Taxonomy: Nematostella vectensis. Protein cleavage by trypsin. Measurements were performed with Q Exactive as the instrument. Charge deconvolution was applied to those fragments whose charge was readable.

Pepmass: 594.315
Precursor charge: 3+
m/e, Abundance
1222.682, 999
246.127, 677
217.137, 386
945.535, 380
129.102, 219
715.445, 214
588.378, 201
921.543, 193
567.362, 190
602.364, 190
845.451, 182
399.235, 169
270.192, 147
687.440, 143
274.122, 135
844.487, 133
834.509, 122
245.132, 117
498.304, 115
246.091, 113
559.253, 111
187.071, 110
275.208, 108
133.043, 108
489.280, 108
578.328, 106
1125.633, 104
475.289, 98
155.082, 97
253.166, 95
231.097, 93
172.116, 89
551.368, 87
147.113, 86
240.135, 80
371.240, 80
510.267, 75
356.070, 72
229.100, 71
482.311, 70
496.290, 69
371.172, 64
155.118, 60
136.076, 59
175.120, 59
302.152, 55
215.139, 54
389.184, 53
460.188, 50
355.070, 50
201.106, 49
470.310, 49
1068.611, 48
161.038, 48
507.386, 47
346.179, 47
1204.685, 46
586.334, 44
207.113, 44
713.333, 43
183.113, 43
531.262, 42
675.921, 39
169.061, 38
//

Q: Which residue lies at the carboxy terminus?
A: Residue: lysine (K).

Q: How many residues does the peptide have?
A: It has 16 residues.

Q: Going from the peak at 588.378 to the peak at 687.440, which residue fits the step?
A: A difference of 99.062 is observed; it matches valine (V), residue mass 99.068.

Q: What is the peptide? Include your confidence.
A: C(+57.02)IEGVPGFSFVLAEKK, probability 99%

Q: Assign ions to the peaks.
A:
ion	m/z
y11	1222.682
a2	246.127
y1-H2O	129.102
y5	588.378
y8	921.543
y6	687.440
b2	274.122
y7	834.509
b5	559.253
internal-EG	187.071
y2	275.208
a1	133.043
y10	1125.633
y4	475.289
internal-PG	155.082
y1	147.113
internal-PGF	302.152
internal-PGFS	389.184
b4	460.188
y9	1068.611
y11-H2O	1204.685
b7	713.333
a5	531.262
internal-EG-H2O	169.061

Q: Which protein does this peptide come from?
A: Alanine--glyoxylate aminotransferase (NEMVEDRAFT_v1g170730, A7SHM7), residues 244 to 259.

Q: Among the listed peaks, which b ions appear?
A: b2, b4, b5 and b7.